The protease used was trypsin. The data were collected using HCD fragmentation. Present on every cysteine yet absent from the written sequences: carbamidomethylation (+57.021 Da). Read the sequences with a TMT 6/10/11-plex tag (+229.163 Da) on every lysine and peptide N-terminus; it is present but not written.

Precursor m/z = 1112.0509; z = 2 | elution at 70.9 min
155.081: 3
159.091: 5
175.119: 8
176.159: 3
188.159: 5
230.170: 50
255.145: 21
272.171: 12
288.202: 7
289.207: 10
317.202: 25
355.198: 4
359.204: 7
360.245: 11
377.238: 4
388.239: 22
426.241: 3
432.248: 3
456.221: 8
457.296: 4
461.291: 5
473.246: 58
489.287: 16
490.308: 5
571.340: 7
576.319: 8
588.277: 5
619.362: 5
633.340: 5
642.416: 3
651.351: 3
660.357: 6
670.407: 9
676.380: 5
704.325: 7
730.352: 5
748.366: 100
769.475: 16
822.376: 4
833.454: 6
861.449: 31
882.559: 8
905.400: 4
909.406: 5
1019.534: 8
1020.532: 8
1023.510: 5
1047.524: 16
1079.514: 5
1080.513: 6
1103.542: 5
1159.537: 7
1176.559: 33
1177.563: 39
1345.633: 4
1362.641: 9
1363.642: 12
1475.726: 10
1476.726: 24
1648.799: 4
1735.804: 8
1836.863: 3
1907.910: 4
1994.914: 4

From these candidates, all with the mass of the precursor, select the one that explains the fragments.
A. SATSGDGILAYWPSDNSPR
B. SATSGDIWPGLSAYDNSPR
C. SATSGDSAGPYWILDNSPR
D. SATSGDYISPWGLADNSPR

B, sequence SATSGDIWPGLSAYDNSPR. b and y ion matches: 12 for A, 19 for B, 12 for C and 12 for D.

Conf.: 99%
Identified fragments: b6 at 748.37, y4 at 473.25, cleaved tag at 230.17, y11+i at 1177.56, y11 at 1176.56, b7 at 861.45, b1 at 317.20, b2 at 388.24, y2-17 at 255.15, b3 at 489.29, b8 at 1047.52, y12+i at 1363.64, y2 at 272.17, a2 at 360.25, y13 at 1475.73, a1 at 289.21, y12 at 1362.64, y4-17 at 456.22, b4 at 576.32, a8+i at 1020.53, y1 at 175.12, a8 at 1019.53, y11-17 at 1159.54, y3 at 359.20, a7 at 833.45, y10+i at 1080.51, y8 at 909.41, a3 at 461.29, b5 at 633.34, b6-18 at 730.35, prec-17^2 at 1103.54, y10 at 1079.51, y5 at 588.28, imm W at 159.09, internal PGLS at 355.20, y7 at 822.38, internal PG at 155.08